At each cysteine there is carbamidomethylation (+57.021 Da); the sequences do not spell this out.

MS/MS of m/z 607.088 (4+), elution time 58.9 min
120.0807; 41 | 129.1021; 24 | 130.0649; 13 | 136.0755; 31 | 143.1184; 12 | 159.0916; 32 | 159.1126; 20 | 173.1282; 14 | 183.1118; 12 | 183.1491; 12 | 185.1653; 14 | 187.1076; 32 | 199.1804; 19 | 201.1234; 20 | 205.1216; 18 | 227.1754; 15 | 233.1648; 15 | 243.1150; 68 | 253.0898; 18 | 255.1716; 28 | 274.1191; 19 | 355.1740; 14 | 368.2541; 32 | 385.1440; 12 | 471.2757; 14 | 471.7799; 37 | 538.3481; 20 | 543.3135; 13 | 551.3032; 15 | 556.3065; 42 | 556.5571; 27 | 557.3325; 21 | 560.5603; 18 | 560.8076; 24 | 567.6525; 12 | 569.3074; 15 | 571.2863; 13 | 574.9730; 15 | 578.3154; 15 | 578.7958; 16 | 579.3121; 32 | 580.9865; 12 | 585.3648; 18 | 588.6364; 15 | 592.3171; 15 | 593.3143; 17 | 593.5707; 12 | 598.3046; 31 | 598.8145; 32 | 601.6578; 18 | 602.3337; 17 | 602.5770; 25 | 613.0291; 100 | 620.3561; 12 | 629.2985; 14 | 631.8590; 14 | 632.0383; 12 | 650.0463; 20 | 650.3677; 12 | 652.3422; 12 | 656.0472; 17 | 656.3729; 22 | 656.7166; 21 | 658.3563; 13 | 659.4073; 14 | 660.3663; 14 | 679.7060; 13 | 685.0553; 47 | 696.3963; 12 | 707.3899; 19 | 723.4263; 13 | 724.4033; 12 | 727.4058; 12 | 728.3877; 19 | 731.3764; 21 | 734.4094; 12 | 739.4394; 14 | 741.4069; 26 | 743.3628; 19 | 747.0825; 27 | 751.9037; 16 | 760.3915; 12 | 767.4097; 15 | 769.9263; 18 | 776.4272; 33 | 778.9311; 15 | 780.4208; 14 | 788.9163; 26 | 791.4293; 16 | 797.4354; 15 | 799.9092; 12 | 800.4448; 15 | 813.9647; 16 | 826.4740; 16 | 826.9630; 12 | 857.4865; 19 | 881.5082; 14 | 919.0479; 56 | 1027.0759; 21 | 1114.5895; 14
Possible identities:
  VSWSEPLANTKEIIGYVLHIR, probability 90%
Mods: none
Chemical formula: C112H177N29O31
Monoisotopic mass: 2424.3165 Da
Matched intensity: 29%
Precursor neutral mass: 2424.323 Da
Order taken from the database: V1-S2, P6-L7, A8-I13, G15-V17, L18-R21
Peaks accounted for: 136.0755 is imm(Y); 159.0916 is imm(W); 159.1126 is a2; 187.1076 is b2; 355.1740 is b3-H2O; 538.3481 is y4; 560.5603 is y19++++; 560.8076 is y19++++ iso1; 598.3046 is b11-H2O++; 602.5770 is precursor-H2O++++; 613.0291 is y16+++; 656.0472 is y17+++; 685.0553 is y18+++; 728.3877 is b13++; 747.0825 is y19+++; 769.9263 is y13-NH3++; 813.9647 is y14++; 857.4865 is y7; 919.0479 is y16++; 1027.0759 is y18++

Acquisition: Experimental condition: run type: standard. MS/MS fragmentation: HCD. Material: synthetic peptides.